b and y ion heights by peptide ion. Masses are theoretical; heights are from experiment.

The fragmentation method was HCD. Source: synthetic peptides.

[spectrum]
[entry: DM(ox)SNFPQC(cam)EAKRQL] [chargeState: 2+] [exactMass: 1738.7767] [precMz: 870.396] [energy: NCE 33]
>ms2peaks
132.102 -> 7 (y(1))
263.070 -> 100 (b(2))
350.102 -> 24 (b(3))
416.262 -> 26 (y(3))
464.145 -> 14 (b(4))
544.357 -> 15 (y(4))
565.293 -> 40 (y(9)++)
611.213 -> 17 (b(5))
615.394 -> 43 (y(5))
744.436 -> 15 (y(6))

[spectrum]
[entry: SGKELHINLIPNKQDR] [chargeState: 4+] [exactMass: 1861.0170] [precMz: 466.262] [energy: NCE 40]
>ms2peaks
145.061 -> 13 (b(2))
175.119 -> 78 (y(1))
209.606 -> 1 (y(3)++)
258.145 -> 1 (b(5)++)
273.156 -> 5 (b(3))
273.653 -> 5 (y(4)++)
290.146 -> 22 (y(2))
326.674 -> 36 (b(6)++)
330.675 -> 3 (y(5)++)
369.217 -> 10 (b(10)+++)
379.201 -> 32 (y(6)++)
383.216 -> 17 (b(7)++)
402.198 -> 17 (b(4))
418.204 -> 70 (y(3))
435.743 -> 3 (y(7)++)
440.238 -> 100 (b(8)++)
449.921 -> 1 (y(11)+++)
482.281 -> 1 (b(13)+++)
492.285 -> 1 (y(8)++)
496.780 -> 23 (b(9)++)
515.282 -> 12 (b(5))
546.299 -> 33 (y(4))
549.307 -> 1 (y(9)++)
553.322 -> 2 (b(10)++)
605.849 -> 1 (y(10)++)
652.341 -> 32 (b(6))
660.342 -> 25 (y(5))
674.378 -> 1 (y(11)++)
757.395 -> 87 (y(6))
765.425 -> 7 (b(7))
870.479 -> 5 (y(7))
879.468 -> 9 (b(8))
983.563 -> 2 (y(8))
992.552 -> 7 (b(9))
1097.606 -> 2 (y(9))
1105.636 -> 1 (b(10))

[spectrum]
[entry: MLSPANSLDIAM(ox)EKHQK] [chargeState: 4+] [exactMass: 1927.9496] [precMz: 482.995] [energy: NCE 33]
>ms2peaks
147.113 -> 95 (y(1))
245.132 -> 56 (b(2))
270.666 -> 8 (y(4)++)
275.171 -> 13 (y(2))
332.164 -> 23 (b(3))
410.217 -> 14 (y(10)+++)
412.230 -> 67 (y(3))
429.217 -> 8 (b(4))
444.224 -> 45 (y(7)++)
500.254 -> 27 (b(5))
500.766 -> 43 (y(8)++)
540.325 -> 11 (y(4))
558.279 -> 100 (y(9)++)
614.297 -> 10 (b(6))
614.821 -> 26 (y(10)++)
669.368 -> 11 (y(5))
701.329 -> 13 (b(7))
715.359 -> 10 (y(12)++)
816.403 -> 10 (y(6))
887.440 -> 37 (y(7))

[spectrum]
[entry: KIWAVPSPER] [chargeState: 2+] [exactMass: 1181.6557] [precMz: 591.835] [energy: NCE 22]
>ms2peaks
175.119 -> 7 (y(1))
242.186 -> 19 (b(2))
428.266 -> 7 (b(3))
471.246 -> 6 (y(8)++)
499.303 -> 10 (b(4))
527.788 -> 4 (y(9)++)
585.299 -> 100 (y(5))
598.371 -> 59 (b(5))
684.367 -> 16 (y(6))
755.405 -> 18 (y(7))
941.484 -> 59 (y(8))
1008.551 -> 3 (b(9))
1054.568 -> 23 (y(9))

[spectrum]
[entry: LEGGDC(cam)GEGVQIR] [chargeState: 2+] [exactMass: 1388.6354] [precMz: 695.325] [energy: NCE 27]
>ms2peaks
175.119 -> 29 (y(1))
243.134 -> 98 (b(2))
288.203 -> 24 (y(2))
300.155 -> 17 (b(3))
357.177 -> 5 (b(4))
416.262 -> 64 (y(3))
459.727 -> 17 (y(8)++)
472.204 -> 19 (b(5))
515.330 -> 11 (y(4))
517.240 -> 6 (y(9)++)
545.751 -> 4 (y(10)++)
572.352 -> 81 (y(5))
574.262 -> 60 (y(11)++)
632.234 -> 6 (b(6))
638.783 -> 31 (y(12)++)
689.256 -> 3 (b(7))
701.394 -> 20 (y(6))
758.416 -> 61 (y(7))
818.299 -> 6 (b(8))
875.320 -> 2 (b(9))
918.446 -> 37 (y(8))
974.388 -> 5 (b(10))
1033.473 -> 14 (y(9))
1090.495 -> 15 (y(10))
1102.447 -> 3 (b(11))
1147.516 -> 100 (y(11))
1215.531 -> 2 (b(12))
1276.559 -> 7 (y(12))

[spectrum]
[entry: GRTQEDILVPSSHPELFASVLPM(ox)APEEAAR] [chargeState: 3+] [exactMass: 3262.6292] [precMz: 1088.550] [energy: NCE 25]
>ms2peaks
175.119 -> 5 (y(1))
317.193 -> 5 (y(3))
446.236 -> 3 (y(4))
494.232 -> 7 (y(9)++)
506.775 -> 4 (b(9)++)
672.331 -> 11 (y(6))
687.306 -> 14 (b(6))
710.863 -> 24 (b(13)++)
743.368 -> 7 (y(7))
800.390 -> 6 (b(7))
823.910 -> 19 (b(15)++)
880.452 -> 39 (b(16)++)
890.404 -> 3 (y(8))
913.474 -> 10 (b(8))
922.467 -> 8 (y(17)++)
953.987 -> 32 (b(17)++)
987.456 -> 100 (y(9))
989.505 -> 34 (b(18)++)
990.996 -> 8 (y(18)++)
1012.542 -> 80 (b(9))
1033.021 -> 23 (b(19)++)
1034.512 -> 9 (y(19)++)
1082.555 -> 50 (b(20)++)
1100.541 -> 36 (y(10))
1126.554 -> 37 (y(21)++)
1139.097 -> 71 (b(21)++)
1176.089 -> 5 (y(22)++)
1199.609 -> 11 (y(11))
1283.659 -> 11 (b(12))
1286.641 -> 21 (y(12))
1296.660 -> 8 (b(24)++)
1357.678 -> 15 (y(13))
1420.718 -> 30 (b(13))
1504.746 -> 12 (y(14))
1843.926 -> 10 (y(17))

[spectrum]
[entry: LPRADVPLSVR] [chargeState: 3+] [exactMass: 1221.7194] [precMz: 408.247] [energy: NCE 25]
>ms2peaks
175.119 -> 5 (y(1))
181.113 -> 1 (y(3)++)
211.144 -> 6 (b(2))
237.655 -> 1 (y(4)++)
274.187 -> 3 (y(2))
277.158 -> 20 (b(5)++)
286.182 -> 100 (y(5)++)
326.692 -> 3 (b(6)++)
335.716 -> 1 (y(6)++)
361.219 -> 59 (y(3))
367.245 -> 1 (b(3))
375.219 -> 14 (b(7)++)
431.761 -> 1 (b(8)++)
438.282 -> 1 (b(4))
474.303 -> 49 (y(4))
506.799 -> 2 (y(9)++)
524.811 -> 1 (b(10)++)
553.309 -> 72 (b(5))
555.325 -> 45 (y(10)++)
571.356 -> 74 (y(5))
652.378 -> 71 (b(6))
670.425 -> 1 (y(6))
749.430 -> 1 (b(7))
856.489 -> 1 (y(8))
862.515 -> 1 (b(8))

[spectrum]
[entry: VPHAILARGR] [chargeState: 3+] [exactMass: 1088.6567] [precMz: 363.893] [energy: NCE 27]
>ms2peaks
175.119 -> 2 (y(1))
197.128 -> 6 (b(2))
230.143 -> 1 (y(4)++)
232.140 -> 2 (y(2))
286.685 -> 2 (y(5)++)
334.187 -> 2 (b(3))
343.227 -> 13 (y(6)++)
378.746 -> 87 (y(7)++)
447.275 -> 100 (y(8)++)
459.279 -> 1 (y(4))
495.801 -> 42 (y(9)++)
572.363 -> 3 (y(5))
685.447 -> 4 (y(6))
756.484 -> 4 (y(7))

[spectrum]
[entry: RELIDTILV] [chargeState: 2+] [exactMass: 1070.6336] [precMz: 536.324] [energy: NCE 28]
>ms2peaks
118.086 -> 8 (y(1))
231.170 -> 29 (y(2))
314.177 -> 1 (b(5)++)
344.254 -> 1 (y(3))
364.701 -> 6 (b(6)++)
399.235 -> 1 (b(3))
421.243 -> 3 (b(7)++)
477.785 -> 1 (b(8)++)
512.319 -> 2 (b(4))
627.346 -> 7 (b(5))
728.394 -> 43 (b(6))
841.478 -> 100 (b(7))
954.562 -> 17 (b(8))

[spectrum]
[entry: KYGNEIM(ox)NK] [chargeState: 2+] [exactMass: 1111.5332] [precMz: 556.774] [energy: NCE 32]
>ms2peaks
147.113 -> 51 (y(1))
261.156 -> 56 (y(2))
292.166 -> 25 (b(2))
349.187 -> 6 (b(3))
408.191 -> 56 (y(3))
426.700 -> 3 (b(7)++)
463.230 -> 4 (b(4))
521.275 -> 26 (y(4))
592.273 -> 17 (b(5))
650.318 -> 13 (y(5))
705.357 -> 23 (b(6))
764.361 -> 11 (y(6))
821.382 -> 100 (y(7))
852.392 -> 13 (b(7))
966.435 -> 19 (b(8))
984.445 -> 95 (y(8))